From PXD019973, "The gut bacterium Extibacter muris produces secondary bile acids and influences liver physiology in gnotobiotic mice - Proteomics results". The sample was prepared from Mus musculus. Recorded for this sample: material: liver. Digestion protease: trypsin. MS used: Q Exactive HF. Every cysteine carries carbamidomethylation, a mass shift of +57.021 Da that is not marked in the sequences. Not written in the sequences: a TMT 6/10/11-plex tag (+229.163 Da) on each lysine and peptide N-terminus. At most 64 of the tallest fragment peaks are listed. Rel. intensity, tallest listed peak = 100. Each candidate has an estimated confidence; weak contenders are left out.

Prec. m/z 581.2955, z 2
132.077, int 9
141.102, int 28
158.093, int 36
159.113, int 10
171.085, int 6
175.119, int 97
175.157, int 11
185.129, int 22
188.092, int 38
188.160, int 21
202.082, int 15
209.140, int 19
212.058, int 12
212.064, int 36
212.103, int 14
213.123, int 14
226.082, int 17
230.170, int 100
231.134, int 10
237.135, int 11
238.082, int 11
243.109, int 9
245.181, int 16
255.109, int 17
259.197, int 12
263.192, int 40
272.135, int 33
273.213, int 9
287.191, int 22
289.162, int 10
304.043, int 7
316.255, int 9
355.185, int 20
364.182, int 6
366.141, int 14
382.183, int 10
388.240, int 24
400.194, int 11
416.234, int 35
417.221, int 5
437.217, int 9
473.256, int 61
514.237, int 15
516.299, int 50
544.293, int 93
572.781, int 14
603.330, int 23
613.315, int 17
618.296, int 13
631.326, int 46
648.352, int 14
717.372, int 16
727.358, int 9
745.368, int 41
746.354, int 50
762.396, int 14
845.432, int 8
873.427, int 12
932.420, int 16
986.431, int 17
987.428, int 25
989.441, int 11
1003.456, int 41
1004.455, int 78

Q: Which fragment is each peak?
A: 158.093 y1-NH3, 175.119 y1, 202.082 internal SN, 230.170 whole tag, 243.109 internal NQ, 259.197 a1, 272.135 y2-NH3, 287.191 b1, 289.162 y2, 388.240 a2, 400.194 y3-NH3, 416.234 b2, 417.221 y3, 473.256 b3, 514.237 y4-NH3, 516.299 a4, 544.293 b4, 572.781 precursor-NH3++, 603.330 a5, 613.315 b5-H2O, 618.296 y5, 631.326 b5, 717.372 a6, 727.358 b6-H2O, 745.368 b6, 746.354 y7, 845.432 a7, 873.427 b7

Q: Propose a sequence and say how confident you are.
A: GEGASNQNR
ID confidence: 0.99
Runners-up: none in contention

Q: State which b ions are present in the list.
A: b1, b2, b3, b4, b5, b6 and b7.

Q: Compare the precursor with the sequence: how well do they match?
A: theoretical_mz=581.2941; error=+2.4 ppm.